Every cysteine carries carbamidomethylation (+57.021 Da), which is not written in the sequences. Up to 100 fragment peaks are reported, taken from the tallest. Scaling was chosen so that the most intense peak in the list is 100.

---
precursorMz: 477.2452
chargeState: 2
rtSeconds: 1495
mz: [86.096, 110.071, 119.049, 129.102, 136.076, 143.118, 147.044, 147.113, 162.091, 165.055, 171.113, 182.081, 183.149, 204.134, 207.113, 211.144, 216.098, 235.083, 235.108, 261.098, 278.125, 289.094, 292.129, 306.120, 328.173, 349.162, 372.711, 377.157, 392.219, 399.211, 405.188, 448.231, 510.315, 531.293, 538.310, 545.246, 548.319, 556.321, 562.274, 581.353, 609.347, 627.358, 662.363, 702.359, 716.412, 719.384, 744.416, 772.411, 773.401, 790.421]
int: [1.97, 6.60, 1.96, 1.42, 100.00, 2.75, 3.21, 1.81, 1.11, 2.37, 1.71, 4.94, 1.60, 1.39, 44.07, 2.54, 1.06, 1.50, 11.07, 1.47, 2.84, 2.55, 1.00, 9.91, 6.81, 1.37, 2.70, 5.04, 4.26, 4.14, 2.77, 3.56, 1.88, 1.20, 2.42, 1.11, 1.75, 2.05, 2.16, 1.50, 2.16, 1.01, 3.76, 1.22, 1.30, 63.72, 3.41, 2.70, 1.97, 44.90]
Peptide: YAGNRPLY [0.99]
Modified residues: none; Chemical formula: C44H64N12O12; Error: -0.9 ppm; Stretches of unproven order: P6-L7
Peaks accounted for:
imm(L/I): 86.10
imm(Y): 136.08
y1: 182.08
PL-CO internal: 183.15
a2: 207.11
PL internal: 211.14
b2: 235.11
b3: 292.13
GNR internal: 328.17
y3: 392.22
AGNR internal: 399.21
y4-NH3: 531.29
b5-NH3: 545.25
y4: 548.32
b5: 562.27
y5: 662.36
y6-NH3: 702.36
y6: 719.38
a7: 744.42
b7: 772.41
y7-NH3: 773.40
y7: 790.42

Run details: Sample source (organism): Prevotella intermedia ATCC 25611 = DSM 20706. Sample conditions: strain: ATCC 25611. Protease used: trypsin. MS used: Orbitrap Fusion Lumos.